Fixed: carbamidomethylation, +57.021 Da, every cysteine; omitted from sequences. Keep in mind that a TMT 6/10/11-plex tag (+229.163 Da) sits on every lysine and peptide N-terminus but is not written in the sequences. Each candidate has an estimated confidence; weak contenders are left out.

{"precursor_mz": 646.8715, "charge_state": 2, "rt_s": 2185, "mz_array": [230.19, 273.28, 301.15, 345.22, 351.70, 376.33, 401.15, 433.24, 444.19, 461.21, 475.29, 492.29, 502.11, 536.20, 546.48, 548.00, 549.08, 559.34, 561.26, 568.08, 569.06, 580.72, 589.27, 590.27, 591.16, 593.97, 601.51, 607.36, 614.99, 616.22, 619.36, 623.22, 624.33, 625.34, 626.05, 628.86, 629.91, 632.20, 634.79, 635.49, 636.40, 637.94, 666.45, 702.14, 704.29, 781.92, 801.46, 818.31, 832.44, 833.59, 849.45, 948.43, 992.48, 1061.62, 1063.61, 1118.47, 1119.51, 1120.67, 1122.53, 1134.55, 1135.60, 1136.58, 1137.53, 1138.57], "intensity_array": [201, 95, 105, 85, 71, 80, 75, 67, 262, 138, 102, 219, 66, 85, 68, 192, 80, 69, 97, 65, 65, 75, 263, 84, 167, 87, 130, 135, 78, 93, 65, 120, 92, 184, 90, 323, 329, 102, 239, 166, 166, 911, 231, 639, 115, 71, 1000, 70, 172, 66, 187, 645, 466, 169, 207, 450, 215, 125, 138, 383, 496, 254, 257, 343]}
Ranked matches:
1. ACQLVFIGR: confident
Formula: C55[13C]4H98N15[15N]O14S; Monoisotopic mass: 1291.7274 Da; Explained intensity: 42%; Bonds covered: 7 of 8; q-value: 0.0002; From protein: Zinc-regulated GTPase metalloprotein activator 1 (Zng1, Q8VEH6); Protein positions: 351-359
Fragment matches:
273.28	a1
301.15	b1
345.22	y3
433.24	a2
461.21	b2
492.29	y4
561.26	a3
589.27	b3
590.27	b3 iso1
637.94	prec-H2O++
704.29	y6
801.46	b5
832.44	y7
833.59	y7 iso1
948.43	b6
992.48	y8
1061.62	b7
1118.47	b8
1119.51	b8 iso1

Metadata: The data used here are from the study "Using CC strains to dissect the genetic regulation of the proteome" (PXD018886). Sampled organism(s): Mus musculus. Liver lysed in urea/EPPS, reduced, alkylated, Lys-C/trypsin digested, TMT11plex labelled with pooled reference channel, basic pH reversed-phase fractionation (12 of 24 fractions), nanoLC on Accucore C18, Orbitrap Fusion Lumos SPS-MS3. The sample: material: liver; strain: Collaborative Cross inbred strains (mixed); mixed: 10 Collaborative Cross mice of both sexes plus pooled reference channel. Proteolytic enzyme: trypsin. Instrument: Orbitrap Fusion Lumos, CID. Low-resolution MS/MS; allow 0.5 m/z on fragment masses.